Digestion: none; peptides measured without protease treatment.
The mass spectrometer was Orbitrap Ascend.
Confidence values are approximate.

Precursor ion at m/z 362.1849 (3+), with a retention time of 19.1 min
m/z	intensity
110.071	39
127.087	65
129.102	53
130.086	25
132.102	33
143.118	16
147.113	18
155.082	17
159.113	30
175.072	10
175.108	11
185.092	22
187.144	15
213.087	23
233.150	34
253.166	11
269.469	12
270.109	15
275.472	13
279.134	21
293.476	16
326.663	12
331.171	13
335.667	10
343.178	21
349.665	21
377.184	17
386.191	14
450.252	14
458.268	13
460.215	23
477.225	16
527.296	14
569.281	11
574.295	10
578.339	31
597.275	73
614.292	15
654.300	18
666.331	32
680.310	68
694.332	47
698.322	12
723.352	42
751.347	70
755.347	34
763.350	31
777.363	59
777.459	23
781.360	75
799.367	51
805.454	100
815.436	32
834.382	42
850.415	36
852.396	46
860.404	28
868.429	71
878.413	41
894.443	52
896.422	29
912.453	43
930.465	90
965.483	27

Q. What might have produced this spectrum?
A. GPDSTRHTTL
How sure: 0.95

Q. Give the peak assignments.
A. 110.071 [imm. H] | 127.087 [a2+] | 132.102 [y1+] | 155.082 [b2+] | 233.150 [y2+] | 270.109 [b3+] | 343.178 [y9+++] | 460.215 [int. DSTR] | 477.225 [b9++] | 614.292 [b6+] | 694.332 [int. PDSTRH] | 723.352 [a7+] | 751.347 [b7+] | 815.436 [y7+] | 834.382 [b8-H2O+] | 852.396 [b8+] | 912.453 [y8-H2O+] | 930.465 [y8+]